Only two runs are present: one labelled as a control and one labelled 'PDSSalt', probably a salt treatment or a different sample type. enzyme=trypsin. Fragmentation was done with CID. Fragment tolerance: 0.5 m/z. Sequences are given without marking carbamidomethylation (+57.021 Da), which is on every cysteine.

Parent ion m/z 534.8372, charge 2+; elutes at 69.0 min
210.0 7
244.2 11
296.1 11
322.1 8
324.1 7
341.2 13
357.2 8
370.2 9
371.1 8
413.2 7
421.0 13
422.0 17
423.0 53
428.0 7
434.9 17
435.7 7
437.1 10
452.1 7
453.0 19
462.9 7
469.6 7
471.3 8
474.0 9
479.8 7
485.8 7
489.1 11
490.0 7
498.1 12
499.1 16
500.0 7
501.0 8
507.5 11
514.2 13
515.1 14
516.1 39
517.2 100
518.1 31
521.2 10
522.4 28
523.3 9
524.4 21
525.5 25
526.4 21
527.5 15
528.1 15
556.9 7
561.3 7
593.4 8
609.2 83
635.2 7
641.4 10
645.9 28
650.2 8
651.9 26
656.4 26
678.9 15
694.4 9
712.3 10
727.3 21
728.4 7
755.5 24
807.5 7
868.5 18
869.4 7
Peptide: LSIVDLALPK, high
PTMs: none
Molecular formula: C50H89N11O14
Mass error: +0.7 ppm
Bond coverage: 7 of 9
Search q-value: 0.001
Neutral mass: 1067.660 Da
Order not shown by the fragments: L1-S2, P9-K10
Matched peaks: y(2) = 244.2, y(3) = 357.2, y(6) = 656.4, y(7) = 755.5, y(8) = 868.5, y(8)²⁺ = 434.9, b(4) = 413.2, b(5) = 528.1, b(6) = 641.4, b(7) = 712.3, b(3)-H2O = 296.1, b(7)-H2O = 694.4, b(8)-H2O = 807.5, y(8) iso1 = 869.4